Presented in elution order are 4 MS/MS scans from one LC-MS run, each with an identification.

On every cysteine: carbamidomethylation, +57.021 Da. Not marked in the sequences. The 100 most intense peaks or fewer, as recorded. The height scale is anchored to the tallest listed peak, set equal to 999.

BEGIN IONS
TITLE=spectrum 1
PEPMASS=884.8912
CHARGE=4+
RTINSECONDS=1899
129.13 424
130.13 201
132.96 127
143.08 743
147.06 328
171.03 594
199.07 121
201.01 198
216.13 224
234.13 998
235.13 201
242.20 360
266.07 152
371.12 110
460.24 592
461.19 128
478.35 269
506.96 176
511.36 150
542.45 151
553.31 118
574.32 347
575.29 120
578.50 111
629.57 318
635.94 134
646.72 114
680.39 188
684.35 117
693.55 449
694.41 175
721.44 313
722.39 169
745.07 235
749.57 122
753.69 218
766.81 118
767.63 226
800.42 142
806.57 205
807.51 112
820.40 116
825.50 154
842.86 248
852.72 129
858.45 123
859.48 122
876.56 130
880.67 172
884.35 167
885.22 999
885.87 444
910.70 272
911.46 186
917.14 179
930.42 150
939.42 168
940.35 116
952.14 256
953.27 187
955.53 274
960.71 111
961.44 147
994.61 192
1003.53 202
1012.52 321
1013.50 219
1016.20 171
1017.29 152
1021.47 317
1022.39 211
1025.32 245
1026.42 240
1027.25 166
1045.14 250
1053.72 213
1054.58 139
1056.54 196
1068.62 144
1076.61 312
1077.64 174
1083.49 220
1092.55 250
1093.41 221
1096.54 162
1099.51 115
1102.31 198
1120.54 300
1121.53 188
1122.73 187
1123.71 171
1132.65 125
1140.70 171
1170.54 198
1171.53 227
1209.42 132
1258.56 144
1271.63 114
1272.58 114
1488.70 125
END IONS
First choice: GLAEGDHGFHVHQFGDN(deam)TQGCTSAGPHFNPESK [90%]
Matched intensity: 54%
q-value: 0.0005
Observed mass: 3535.536 Da
Fragment matches:
ion	m/z
y1-H2O	129.13
a2	143.08
y1	147.06
b2	171.03
y2-H2O	216.13
y2	234.13
b3	242.20
b4	371.12
y4	460.24
y4 13C	461.19
y8++	478.35
y9++	506.96
b10++	511.36
y10++	542.45
y5	574.32
y5 13C	575.29
b12++	629.57
b7	680.39
b13++	693.55
y6	721.44
y6 13C	722.39
y14++	745.07
y7	858.45
precursor-H2O++++	880.67
b17++	910.70
y17++	917.14
y8	955.53
y9	1012.52
y9 13C	1013.50
b10	1021.47
b10 13C	1022.39
b19++	1025.32
b20++	1053.72
y20++	1076.61
y10	1083.49
a11	1092.55
b11	1120.54
b11 13C	1121.53
y21++	1140.70
y11	1170.54
y23++	1258.56
y12	1271.63
y12 13C	1272.58
y14	1488.70

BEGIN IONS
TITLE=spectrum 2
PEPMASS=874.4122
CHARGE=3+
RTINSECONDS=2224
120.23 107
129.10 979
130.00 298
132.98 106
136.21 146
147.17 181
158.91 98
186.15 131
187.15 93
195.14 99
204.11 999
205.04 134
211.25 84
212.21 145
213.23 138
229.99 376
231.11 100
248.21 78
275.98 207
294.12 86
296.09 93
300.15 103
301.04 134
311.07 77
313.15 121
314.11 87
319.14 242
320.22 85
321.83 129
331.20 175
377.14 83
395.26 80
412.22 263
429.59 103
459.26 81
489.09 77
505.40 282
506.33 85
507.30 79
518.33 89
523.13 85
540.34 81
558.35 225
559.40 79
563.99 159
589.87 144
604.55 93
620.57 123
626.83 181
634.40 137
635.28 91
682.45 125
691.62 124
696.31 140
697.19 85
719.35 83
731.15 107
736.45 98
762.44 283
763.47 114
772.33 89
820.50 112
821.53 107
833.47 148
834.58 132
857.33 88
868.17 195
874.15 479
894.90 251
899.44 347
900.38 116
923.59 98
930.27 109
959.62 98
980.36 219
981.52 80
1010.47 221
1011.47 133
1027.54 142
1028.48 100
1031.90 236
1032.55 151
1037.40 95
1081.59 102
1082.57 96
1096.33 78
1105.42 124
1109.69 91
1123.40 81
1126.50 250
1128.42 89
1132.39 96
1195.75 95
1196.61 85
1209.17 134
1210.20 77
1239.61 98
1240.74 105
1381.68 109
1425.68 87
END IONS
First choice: KTQTVCDFTNGELVQHQEWDGK selected as M+1 [98%]
Matched intensity: 53%
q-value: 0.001
Observed mass: 2620.215 Da (M+1 peak)
Fragment matches:
ion	m/z
imm. F	120.23
y1-H2O	129.10
y1	147.17
y2-H2O	186.15
y2	204.11
b2-H2O	212.21
b2 or b4++	229.99
y3	319.14
b4	459.26
y4	505.40
y4 13C	506.33
b5-H2O	540.34
b5	558.35
b5 13C	559.40
y9++	563.99
y10++ or b16+++	620.57
b11++	626.83
y5	634.40
b12++	691.62
y6	762.44
y6 13C	763.47
b7	833.47
precursor-H2O+++	868.17
y7	899.44
y7 13C	900.38
b16++	930.27
b8	980.36
b8 13C	981.52
y8-NH3	1010.47
y8-NH3 13C	1011.47
y8	1027.54
y8 13C	1028.48
y17++	1031.90
b9 or y18++	1081.59
y9	1126.50
y19++	1132.39
b20++	1209.17
y10	1239.61
b12	1381.68
y12	1425.68

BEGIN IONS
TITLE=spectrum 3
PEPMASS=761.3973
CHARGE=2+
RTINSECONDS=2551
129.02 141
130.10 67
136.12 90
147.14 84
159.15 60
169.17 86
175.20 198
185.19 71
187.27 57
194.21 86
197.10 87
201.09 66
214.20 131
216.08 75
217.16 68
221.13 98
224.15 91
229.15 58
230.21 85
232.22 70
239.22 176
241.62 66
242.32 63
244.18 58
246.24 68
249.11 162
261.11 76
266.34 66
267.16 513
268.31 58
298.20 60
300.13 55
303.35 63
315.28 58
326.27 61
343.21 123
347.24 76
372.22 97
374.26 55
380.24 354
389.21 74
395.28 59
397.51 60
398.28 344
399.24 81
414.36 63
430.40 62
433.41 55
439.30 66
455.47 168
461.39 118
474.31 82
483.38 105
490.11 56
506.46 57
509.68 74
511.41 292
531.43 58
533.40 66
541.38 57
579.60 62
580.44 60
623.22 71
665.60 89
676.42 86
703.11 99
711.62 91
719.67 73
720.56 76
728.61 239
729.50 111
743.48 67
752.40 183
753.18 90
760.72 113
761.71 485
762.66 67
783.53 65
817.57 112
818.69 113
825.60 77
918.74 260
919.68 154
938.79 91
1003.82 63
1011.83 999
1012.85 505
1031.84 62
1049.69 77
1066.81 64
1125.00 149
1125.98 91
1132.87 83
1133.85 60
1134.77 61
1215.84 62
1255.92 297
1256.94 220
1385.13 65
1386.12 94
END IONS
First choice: HEMLPAN(deam)LIQAQR [90%]
Matched intensity: 45%
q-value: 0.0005
Observed mass: 1520.780 Da
Fragment matches:
ion	m/z
y1	175.20
a2	239.22
b2-H2O	249.11
b2	267.16
y2	303.35
y3	374.26
b3-H2O	380.24
b3	398.28
b3 13C	399.24
a4	483.38
y9++	506.46
b4	511.41
y6-NH3	711.62
y6	728.61
y6 13C	729.50
precursor-H2O++	752.40
y7-H2O	825.60
y9	1011.83
y9 13C	1012.85
y10	1125.00
y10 13C	1125.98
y11	1255.92
y11 13C	1256.94

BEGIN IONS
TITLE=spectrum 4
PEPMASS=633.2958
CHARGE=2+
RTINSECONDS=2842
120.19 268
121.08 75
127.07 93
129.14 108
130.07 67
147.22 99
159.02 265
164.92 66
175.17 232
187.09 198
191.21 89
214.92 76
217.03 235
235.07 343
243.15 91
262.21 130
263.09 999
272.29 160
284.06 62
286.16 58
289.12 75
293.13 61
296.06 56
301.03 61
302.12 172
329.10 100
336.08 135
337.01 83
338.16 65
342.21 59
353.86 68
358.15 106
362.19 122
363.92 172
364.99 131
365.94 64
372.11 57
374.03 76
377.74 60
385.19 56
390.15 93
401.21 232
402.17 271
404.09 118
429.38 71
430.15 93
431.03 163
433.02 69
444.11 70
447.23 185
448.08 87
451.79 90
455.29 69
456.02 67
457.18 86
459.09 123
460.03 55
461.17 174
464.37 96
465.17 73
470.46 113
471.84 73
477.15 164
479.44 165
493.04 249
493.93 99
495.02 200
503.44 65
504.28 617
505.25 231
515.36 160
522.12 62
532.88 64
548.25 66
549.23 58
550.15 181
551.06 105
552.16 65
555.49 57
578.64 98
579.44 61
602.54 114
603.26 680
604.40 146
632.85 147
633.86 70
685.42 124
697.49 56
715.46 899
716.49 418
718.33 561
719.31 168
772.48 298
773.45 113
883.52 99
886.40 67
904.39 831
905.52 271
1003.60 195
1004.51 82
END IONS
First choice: FN(deam)VWDVGGQDK [95%]
Matched intensity: 40%
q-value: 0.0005
Observed mass: 1264.577 Da
Fragment matches:
ion	m/z
y1-H2O	129.14
y1	147.22
imm. W	159.02
a2	235.07
y2	262.21
b2	263.09
y6++	302.12
b3	362.19
y3-H2O	372.11
y3	390.15
y4-NH3	430.15
y4	447.23
y5	504.28
y5 13C	505.25
b4	548.25
y6	603.26
y6 13C	604.40
y7	718.33
y7 13C	719.31
y8-H2O	886.40
y8	904.39
y8 13C	905.52
y9	1003.60

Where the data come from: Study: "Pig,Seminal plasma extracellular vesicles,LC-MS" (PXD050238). The sample comes from Sus scrofa domesticus. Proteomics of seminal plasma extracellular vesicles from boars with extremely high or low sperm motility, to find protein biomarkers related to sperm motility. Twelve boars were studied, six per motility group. Sample conditions: strain: Yorkshire; material: seminal plasma extracellular vesicles; extract: ultracentrifugation-isolated vesicles, urea lysis, FASP trypsin digest. The protein sample was treated with trypsin for digestion. Spectra from Orbitrap Fusion, fragmentation method HCD. Fragments were measured at unit resolution, so match them within 0.5 m/z.